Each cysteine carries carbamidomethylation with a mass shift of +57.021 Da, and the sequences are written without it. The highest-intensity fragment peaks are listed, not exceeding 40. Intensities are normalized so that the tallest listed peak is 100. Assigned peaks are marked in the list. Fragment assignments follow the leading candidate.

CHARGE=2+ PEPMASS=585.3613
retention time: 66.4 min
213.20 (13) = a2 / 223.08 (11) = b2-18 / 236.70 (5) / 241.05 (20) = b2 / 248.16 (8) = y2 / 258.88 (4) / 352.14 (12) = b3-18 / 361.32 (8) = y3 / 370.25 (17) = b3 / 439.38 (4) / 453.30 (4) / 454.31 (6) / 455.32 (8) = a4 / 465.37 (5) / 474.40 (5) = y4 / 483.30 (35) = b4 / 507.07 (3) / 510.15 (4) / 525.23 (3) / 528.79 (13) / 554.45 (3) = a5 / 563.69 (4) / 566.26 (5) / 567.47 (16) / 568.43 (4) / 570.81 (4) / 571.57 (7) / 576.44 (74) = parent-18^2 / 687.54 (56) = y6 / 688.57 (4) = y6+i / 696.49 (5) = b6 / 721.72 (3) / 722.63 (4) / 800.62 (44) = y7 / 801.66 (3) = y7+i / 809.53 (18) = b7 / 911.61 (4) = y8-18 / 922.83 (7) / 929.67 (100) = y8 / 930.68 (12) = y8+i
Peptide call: (+26.02)-LTELVNILTK, 65%

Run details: The sample material stems from Bacillus subtilis subsp. subtilis str. 168. Sample conditions: strain: 168 trp+; material: cells (intracellular proteins); extract: Lys-C digest; method: LTQ Orbitrap Elite, CID. Ions fragmented via CID. MS2 resolution: low (0.5 m/z tolerance).